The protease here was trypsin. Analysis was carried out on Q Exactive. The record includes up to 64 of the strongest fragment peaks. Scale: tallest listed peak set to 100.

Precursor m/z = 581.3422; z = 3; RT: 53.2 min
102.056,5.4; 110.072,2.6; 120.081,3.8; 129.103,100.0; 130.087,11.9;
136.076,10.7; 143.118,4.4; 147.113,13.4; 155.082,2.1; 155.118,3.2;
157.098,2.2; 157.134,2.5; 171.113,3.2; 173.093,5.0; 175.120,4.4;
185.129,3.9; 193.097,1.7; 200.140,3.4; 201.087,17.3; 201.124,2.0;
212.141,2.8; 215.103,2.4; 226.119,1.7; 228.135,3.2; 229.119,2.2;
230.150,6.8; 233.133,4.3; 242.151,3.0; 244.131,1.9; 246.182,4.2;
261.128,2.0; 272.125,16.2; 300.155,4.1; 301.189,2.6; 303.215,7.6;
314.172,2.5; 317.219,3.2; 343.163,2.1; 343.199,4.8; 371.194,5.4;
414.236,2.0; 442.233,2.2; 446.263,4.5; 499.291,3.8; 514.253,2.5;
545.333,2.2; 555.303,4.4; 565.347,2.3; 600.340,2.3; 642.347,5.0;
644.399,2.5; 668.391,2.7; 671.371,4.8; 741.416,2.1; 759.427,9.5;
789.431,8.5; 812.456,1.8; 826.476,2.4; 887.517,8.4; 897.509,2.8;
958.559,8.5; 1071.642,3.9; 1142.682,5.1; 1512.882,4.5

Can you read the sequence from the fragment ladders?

A precursor at m/z 581.3422 with charge 3+ means a neutral mass of 1741.005 Da.

For the y series, read from the C-terminus and start from water plus a proton (19.018):
y1 147.113: +128.095 = K
y2 246.182: +99.069 = V
y3 317.219: +71.037 = A
y4 446.263: +129.044 = E
y5 545.333: +99.070 = V
y6 644.399: +99.066 = V
y7 759.427: +115.028 = D
y8 887.517: +128.090 = K
y9 958.559: +71.042 = A
y10 1071.642: +113.083 = L/I
y11 1142.682: +71.040 = A
y? 1512.882: +370.200 = residues not identified by this step
Taking the last y ion from MH+ leaves 229.13 = a gap (could be K + T, in either order)

b ladder (N-terminus first), start = proton (1.007):
b2 230.150: +229.143 = a gap (could be K + T, in either order)
b3 301.189: +71.039 = A
b? 600.340: +299.151 = a gap (could be L/I + W, in either order)
b? 671.371: +71.031 = A

Sequence with mass gaps: [gap 229.143]A[gap 299.151]ALAKDVVEAVK. L stands for leucine or isoleucine, which have the same mass.

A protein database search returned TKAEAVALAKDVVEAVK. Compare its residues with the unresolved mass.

TK accounts for the 229.143 gap (calc. 229.143).
EAV accounts for the 299.151 gap (calc. 299.148).
The peptide's calculated mass is 1740.999 Da.

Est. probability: 99%
Fragment ions: {"y1": 147.113, "y2": 246.182, "y3": 317.219, "y4": 446.263, "y5": 545.333, "y6": 644.399, "y7": 759.427, "y8": 887.517, "y9": 958.559, "y10": 1071.642, "y11": 1142.682, "y15": 1512.882, "b2": 230.150, "b3": 301.189, "b6": 600.340, "b7": 671.371, "y1-H2O": 129.103, "y1-NH3": 130.087, "y7-H2O": 741.416, "b2-H2O": 212.141, "AVA internal": 242.151, "AEA internal": 272.125, "EAV internal": 300.155, "DVV internal": 314.172, "KDV internal": 343.199, "AEAV internal": 371.194, "AKDV internal": 414.236, "immonium E": 102.056}